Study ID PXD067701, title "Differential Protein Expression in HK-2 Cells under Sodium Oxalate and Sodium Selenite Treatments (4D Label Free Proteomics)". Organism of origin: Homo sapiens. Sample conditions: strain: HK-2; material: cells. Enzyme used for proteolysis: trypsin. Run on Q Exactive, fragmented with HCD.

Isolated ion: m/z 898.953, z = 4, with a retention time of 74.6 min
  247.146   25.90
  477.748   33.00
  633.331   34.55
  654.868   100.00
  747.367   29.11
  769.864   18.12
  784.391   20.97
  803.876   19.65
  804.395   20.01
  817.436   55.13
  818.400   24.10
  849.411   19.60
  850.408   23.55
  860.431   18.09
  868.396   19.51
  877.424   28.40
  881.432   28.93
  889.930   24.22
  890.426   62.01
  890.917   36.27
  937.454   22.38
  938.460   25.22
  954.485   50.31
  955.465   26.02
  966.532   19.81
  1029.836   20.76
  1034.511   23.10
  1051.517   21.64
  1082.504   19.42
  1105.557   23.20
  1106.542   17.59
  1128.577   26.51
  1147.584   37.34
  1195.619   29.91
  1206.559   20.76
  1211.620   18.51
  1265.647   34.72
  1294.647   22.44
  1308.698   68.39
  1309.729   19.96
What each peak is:
817.436 y7
954.485 y8
1265.647 y11
633.331 y11²⁺
477.748 y8²⁺
247.146 b2
937.454 y16²⁺
803.876 b13²⁺
1082.504 b18-NH3²⁺
860.431 b14²⁺
Match: VFEMSQDKNLYHNLC[Carbamidomethyl]TSLFPTIHGNDEVKR - weak
Neutral mass: 3591.783 Da